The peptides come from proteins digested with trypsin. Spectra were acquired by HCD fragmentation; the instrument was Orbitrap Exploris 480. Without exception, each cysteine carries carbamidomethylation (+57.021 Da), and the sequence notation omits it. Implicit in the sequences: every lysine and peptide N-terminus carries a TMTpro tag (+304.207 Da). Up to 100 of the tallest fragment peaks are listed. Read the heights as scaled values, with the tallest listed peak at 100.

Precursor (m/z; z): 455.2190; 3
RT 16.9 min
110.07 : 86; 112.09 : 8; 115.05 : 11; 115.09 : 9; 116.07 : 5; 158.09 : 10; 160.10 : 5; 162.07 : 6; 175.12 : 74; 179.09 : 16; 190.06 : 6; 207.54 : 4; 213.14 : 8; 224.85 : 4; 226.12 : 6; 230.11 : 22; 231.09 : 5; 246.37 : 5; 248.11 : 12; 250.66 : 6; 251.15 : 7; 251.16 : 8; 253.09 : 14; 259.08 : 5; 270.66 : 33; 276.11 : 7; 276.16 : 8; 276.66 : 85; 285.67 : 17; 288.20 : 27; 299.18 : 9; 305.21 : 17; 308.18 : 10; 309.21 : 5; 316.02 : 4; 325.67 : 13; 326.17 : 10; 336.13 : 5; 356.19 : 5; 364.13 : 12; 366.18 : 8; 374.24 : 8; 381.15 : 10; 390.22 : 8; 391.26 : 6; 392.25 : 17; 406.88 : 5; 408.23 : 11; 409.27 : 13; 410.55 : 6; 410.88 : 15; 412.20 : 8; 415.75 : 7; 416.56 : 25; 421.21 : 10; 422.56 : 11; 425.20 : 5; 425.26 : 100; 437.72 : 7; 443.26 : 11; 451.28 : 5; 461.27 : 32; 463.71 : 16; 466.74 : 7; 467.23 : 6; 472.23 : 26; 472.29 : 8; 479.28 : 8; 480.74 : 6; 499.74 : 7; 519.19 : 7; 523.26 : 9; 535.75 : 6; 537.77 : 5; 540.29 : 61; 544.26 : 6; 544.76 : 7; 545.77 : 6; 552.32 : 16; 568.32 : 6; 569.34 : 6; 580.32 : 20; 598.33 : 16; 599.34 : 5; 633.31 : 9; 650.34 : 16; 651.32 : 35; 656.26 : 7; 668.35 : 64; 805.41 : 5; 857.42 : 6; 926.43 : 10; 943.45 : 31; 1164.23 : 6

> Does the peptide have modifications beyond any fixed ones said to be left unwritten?
Yes. Modification list: phosphorylation on S2.

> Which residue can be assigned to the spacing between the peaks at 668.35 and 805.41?
Difference 137.06, in line with histidine (H) (residue mass 137.06).

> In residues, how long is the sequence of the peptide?
Its length is 8 residues.

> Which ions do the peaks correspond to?
* 175.12 = y1
* 288.20 = y2
* 425.26 = y3
* 213.14 = y3²⁺
* 540.29 = y4
* 668.35 = y5
* 805.41 = y6
* 392.25 = b1
* 158.09 = y1-NH3
* 408.23 = y3-NH3
* 523.26 = y4-NH3
* 650.34 = y5-H2O
* 651.32 = y5-NH3
* 325.67 = y5-H2O²⁺
* 326.17 = y5-NH3²⁺
* 437.72 = y7-H3PO4²⁺
* 461.27 = b2-H3PO4
* 598.33 = b3-H3PO4
* 421.21 = b5-H3PO4²⁺
* 422.56 = prec-H3PO4³⁺
* 251.15 = internal HL
* 253.09 = internal DH
* 366.18 = internal DHL
* 381.15 = internal HQD
* 110.07 = immonium H
* 112.09 = immonium R-NH3
* 305.21 = intact tag

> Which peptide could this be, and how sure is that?
SS[Phospho]HQDHLR (0.98)

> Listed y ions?
y1, y2, y3, y4, y5 and y6.